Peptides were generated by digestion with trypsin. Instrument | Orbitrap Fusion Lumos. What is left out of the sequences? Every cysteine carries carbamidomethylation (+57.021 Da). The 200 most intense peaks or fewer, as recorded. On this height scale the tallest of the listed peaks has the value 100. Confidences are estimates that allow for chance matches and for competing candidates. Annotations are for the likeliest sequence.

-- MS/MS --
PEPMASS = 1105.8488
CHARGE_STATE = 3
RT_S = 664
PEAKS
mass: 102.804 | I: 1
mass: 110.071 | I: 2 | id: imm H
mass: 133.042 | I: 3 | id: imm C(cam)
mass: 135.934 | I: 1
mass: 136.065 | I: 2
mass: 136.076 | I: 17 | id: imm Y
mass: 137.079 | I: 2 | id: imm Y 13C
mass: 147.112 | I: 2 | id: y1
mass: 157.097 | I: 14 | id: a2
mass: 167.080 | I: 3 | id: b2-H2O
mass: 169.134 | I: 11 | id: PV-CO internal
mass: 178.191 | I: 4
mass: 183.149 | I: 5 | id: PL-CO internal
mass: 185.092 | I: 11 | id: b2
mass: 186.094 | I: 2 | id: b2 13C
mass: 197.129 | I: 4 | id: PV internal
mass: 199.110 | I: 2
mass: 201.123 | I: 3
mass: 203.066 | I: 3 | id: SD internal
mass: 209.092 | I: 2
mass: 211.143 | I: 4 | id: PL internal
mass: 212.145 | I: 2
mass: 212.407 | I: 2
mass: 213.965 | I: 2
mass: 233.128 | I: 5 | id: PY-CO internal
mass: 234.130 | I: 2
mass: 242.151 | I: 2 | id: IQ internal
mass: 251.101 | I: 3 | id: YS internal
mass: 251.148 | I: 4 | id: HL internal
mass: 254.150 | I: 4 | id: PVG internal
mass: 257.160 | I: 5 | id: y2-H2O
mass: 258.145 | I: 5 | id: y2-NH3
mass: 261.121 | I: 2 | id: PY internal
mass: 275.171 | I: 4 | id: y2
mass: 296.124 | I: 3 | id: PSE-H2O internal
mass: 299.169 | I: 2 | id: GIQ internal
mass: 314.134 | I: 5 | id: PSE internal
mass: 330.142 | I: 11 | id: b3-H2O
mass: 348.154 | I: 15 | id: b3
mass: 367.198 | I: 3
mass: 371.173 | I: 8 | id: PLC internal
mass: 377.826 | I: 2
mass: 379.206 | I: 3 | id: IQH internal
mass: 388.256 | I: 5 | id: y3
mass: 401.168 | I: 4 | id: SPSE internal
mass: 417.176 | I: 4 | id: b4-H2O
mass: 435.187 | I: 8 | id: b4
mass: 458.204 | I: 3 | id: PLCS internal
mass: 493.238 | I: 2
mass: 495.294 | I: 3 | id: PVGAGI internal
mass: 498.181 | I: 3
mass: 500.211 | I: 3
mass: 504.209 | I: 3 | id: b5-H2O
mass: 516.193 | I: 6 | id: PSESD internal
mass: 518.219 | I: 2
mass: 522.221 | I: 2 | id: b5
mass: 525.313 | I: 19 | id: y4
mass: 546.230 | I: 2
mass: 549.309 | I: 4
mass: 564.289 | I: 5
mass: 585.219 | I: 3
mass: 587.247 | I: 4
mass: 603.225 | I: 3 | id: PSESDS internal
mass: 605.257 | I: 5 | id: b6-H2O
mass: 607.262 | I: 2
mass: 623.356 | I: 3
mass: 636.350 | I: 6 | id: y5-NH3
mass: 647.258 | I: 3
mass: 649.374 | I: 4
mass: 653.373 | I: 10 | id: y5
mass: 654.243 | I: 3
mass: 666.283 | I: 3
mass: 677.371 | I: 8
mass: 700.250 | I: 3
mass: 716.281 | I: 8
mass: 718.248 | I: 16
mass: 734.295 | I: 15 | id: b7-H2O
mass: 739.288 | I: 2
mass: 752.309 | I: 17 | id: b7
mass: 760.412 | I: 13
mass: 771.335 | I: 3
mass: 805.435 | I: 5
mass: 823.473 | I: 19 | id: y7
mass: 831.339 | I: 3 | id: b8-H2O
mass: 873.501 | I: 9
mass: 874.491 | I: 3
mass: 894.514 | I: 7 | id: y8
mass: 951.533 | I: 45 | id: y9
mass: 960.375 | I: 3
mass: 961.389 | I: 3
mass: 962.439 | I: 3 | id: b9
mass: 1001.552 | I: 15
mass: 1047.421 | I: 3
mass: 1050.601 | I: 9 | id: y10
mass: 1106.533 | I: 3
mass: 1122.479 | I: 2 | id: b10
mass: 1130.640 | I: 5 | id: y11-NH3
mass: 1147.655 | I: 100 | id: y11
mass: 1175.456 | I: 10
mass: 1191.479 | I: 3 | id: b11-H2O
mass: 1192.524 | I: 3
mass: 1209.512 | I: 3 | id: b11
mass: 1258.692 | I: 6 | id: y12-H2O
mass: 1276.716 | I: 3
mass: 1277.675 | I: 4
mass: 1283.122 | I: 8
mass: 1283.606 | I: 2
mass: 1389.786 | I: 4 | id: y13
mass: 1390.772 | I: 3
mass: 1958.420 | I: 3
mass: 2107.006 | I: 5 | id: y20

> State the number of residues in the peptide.
31 residues.

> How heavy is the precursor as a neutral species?
3314.525 Da, which is the difference m/z − 1.00728 multiplied by 3.

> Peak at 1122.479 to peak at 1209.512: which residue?
The distance between the peaks is 87.033, which fits the residue mass of serine (S), 87.032.

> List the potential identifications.
  SPYSSTEPLCSPSESDSDLEPVGAGIQHLQK (prob. 0.99)

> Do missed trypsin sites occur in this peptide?
None were missed.

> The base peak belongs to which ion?
For m/z 1147.655, the assignment is y11: the last 11 residues (PVGAGIQHLQK), charge 1+.

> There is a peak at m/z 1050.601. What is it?
The peak at m/z 1050.601 comes from y10, that is, the last 10 residues (VGAGIQHLQK), charge 1+.